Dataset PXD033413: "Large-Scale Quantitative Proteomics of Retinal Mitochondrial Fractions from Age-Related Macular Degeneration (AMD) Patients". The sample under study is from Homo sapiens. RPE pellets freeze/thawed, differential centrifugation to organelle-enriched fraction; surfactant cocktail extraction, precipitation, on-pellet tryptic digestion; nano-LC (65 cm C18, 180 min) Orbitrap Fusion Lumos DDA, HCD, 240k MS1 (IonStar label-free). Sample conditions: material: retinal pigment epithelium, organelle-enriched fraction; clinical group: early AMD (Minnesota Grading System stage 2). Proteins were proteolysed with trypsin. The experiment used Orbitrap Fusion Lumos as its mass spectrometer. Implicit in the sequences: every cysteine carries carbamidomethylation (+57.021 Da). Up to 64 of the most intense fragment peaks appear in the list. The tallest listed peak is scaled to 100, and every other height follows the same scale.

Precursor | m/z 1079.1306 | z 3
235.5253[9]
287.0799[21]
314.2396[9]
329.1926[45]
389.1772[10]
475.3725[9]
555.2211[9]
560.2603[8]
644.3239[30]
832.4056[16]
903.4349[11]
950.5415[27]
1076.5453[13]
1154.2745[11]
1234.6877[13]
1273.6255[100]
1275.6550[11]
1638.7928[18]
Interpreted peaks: 644.3239 -> y6+; 832.4056 -> y8+; 903.4349 -> y9+; 1273.6255 -> y13+
Assignment: NNFDTEEYCMAVCGSAIPTTAASTPDAVDK
Confidence in the match: 60%